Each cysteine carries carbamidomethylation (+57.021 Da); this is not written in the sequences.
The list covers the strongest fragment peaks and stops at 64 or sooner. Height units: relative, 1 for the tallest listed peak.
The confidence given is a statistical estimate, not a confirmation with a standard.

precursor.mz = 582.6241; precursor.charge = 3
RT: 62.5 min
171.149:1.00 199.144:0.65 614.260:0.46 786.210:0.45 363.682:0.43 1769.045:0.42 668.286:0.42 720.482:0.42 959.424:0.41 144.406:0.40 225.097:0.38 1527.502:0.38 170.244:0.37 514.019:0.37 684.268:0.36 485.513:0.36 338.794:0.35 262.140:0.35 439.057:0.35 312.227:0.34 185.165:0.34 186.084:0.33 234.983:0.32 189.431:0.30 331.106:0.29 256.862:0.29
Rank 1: VVVLMGSTSDLAHCEK
Certainty: 0.60
Observed mass: 1744.850 Da
Peak labels:
171.149,a2
199.144,b2
312.227,internal VVL
668.286,y12++
959.424,y8

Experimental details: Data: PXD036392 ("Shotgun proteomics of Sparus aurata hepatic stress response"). Sample from Sparus aurata. The sample: material: liver; trial: net handling; time: 45 days. The digest was prepared with trypsin. Mass spectrometer: Q Exactive.